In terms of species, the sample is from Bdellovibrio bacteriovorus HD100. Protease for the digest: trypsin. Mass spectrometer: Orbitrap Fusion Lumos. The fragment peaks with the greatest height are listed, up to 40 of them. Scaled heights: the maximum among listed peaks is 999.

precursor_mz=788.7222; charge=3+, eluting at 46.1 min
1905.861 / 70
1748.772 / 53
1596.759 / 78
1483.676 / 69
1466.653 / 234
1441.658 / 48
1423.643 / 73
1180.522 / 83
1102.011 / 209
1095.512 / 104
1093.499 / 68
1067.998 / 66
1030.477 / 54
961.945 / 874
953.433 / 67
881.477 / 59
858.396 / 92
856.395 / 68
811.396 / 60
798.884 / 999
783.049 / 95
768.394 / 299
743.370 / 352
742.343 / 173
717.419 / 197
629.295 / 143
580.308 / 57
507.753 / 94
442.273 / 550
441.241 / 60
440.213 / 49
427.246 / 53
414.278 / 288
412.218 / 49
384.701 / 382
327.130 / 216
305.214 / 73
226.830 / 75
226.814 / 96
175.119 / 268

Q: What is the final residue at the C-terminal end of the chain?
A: Arginine, i.e. R.

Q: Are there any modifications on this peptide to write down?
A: Yes. What should be reported: a TMTpro tag on the N-terminus.

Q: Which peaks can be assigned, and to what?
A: y1 175.119 | y4 580.308 | y5 743.370 | y6 858.396 | y7^2+ 507.753 | y9^2+ 629.295 | y11 1483.676 | y11^2+ 742.343 | y12 1596.759 | y12^2+ 798.884 | y13^2+ 856.395 | y15^2+ 961.945 | b1 442.273 | b4 768.394 | b4^2+ 384.701 | b5 881.477 | b5^2+ 441.241 | b11^2+ 811.396 | b15^2+ 1095.512 | y11-NH3 1466.653 | y15-NH3 1905.861 | y15-NH3^2+ 953.433 | a1 414.278 | p-NH3^3+ 783.049 | int(PND) 327.130 | int(PNDI) 440.213 | tag ion 305.214

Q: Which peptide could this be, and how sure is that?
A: [+304.2071]-HPNDIPENERDYYLER (99%)

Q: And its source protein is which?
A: succinate dehydrogenase (sdhA, Q6MRQ0), residues 306 to 321.